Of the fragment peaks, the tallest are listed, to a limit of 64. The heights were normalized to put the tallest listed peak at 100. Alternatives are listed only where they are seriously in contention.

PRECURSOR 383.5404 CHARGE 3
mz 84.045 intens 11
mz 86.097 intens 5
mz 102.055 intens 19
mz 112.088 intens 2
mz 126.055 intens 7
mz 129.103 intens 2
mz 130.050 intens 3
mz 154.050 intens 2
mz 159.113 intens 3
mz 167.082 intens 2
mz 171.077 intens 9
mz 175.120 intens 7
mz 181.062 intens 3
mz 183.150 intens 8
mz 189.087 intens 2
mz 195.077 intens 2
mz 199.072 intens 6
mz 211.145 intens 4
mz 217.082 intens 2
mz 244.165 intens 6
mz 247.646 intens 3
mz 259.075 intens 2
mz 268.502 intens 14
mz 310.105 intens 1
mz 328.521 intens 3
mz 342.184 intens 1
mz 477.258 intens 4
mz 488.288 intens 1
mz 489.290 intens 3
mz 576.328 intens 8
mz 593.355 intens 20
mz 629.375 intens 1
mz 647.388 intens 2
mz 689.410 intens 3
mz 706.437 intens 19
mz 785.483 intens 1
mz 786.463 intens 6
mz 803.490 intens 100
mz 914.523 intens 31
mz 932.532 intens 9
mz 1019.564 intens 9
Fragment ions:
y1 +R: 175.120
y3++ +YR: 247.646
y4 +V: 593.355
y5 +I: 706.437
y6 +P: 803.490
y6+++: 268.502
y7 +E: 932.532
y8 +S: 1019.564
b2 +ES: 217.082
y3-NH3: 477.258
y4-NH3: 576.328
y5-NH3: 689.410
y6-NH3: 786.463
y7-H2O: 914.523
b2-H2O: 199.072
a1: 102.055
a2: 189.087
PI-CO internal: 183.150
PI internal: 211.145
PIVYR internal: 629.375
imm. E-H2O: 84.045
imm. L/I: 86.097
imm. R-NH3: 112.088
Top hit: ESEPIVYRR
P(correct): 0.99
PTMs: none; Chemical formula: C50H81N15O16; Bonds covered: 7 of 8; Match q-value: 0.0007; Precursor neutral mass: 1147.599 Da

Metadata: The biological material was derived from Homo sapiens. Sample conditions: extract: MHC class I immunoprecipitated peptides. The peptides went into the measurement without being digested by a protease. Spectrometer: orbitrap.